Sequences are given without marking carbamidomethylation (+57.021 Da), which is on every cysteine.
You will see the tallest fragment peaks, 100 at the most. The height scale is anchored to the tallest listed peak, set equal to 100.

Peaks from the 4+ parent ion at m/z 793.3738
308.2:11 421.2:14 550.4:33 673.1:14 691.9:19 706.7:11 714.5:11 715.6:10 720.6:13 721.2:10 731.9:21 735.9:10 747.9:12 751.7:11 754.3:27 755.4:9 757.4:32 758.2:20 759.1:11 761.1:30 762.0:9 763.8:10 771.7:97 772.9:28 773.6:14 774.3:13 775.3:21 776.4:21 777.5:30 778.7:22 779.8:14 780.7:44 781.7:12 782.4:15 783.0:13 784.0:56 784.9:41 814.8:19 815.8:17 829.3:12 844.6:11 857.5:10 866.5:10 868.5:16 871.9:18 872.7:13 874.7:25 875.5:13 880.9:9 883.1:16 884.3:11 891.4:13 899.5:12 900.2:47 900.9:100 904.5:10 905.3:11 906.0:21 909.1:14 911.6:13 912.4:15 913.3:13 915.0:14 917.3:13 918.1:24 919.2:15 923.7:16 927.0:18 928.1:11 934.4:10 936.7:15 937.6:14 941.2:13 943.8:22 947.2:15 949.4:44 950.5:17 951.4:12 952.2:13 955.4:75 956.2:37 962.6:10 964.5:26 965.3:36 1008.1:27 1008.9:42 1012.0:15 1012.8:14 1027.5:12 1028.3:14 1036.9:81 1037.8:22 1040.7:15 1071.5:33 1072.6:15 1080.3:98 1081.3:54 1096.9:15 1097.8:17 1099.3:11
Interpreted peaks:
- y_15 2+, 900.2
- y_17 2+ +SE, 1008.1
- y_18 2+ +G, 1036.9
- y_25 3+, 955.4
- b_2 +FC, 308.2
- b_3 +L, 421.2
- b_6 +EGM[Oxidation], 754.3
- b_9 +EES, 1099.3
- b_14 2+, 771.7
- b_15 2+ +D, 829.3
- b_4 or b_9 2+, 550.4
- b_26 3+ or y_26 3+, 1008.9
- y_19 2+ or b_19 2+, 1080.3
- b_6 13C, 755.4
Proposed sequence: FCLEGM[Oxidation]EESGSEGLDELIFAQKDKFFK
Posterior probability: 99%
Runners-up: none
Modified residues: oxidation on M6 | Intensity explained: 26% | Bonds covered: 8 of 26

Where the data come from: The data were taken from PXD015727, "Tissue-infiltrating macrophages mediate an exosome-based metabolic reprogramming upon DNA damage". This sample is of Mus musculus origin. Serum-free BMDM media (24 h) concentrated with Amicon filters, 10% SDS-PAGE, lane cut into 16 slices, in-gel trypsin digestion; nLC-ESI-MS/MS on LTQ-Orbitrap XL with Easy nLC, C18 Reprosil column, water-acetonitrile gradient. Sample details: run type: fraction series; material: bone marrow-derived macrophage conditioned medium; medium: serum-free medium; time: 24 hours culture; extract: SDS-PAGE gel slices, in-gel trypsin digest. Peptides were produced with trypsin as the protease. MS2 resolution: low (0.5 m/z tolerance).